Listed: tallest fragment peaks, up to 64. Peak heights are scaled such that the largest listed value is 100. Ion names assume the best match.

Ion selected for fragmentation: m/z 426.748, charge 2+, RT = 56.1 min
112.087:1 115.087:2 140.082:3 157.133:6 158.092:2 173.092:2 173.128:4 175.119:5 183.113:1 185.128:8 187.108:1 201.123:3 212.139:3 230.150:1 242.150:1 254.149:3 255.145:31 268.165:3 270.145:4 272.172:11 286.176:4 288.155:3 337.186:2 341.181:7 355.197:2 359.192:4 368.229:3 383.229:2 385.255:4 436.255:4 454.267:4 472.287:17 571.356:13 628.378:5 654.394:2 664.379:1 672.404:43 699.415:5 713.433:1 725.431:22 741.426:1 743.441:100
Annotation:
- 112.087: imm R-NH3
- 157.133: a2
- 158.092: y1-NH3
- 175.119: y1
- 185.128: b2
- 242.150: b3
- 255.145: y2-NH3
- 272.172: y2
- 368.229: y3-NH3
- 385.255: y3
Possible identities:
#1 LAGPELPR | 98%
Molecular formula: C38H65N11O11 | Calculated mass: 851.4865 Da | Explained intensity: 21% | Cleavages seen: 5 of 7 | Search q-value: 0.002 | Precursor neutral mass: 851.481 Da | Order not fixed by the main ion series: L1-A2, P4-E5

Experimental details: The protease here was trypsin. The instrument in this experiment was Q Exactive HF.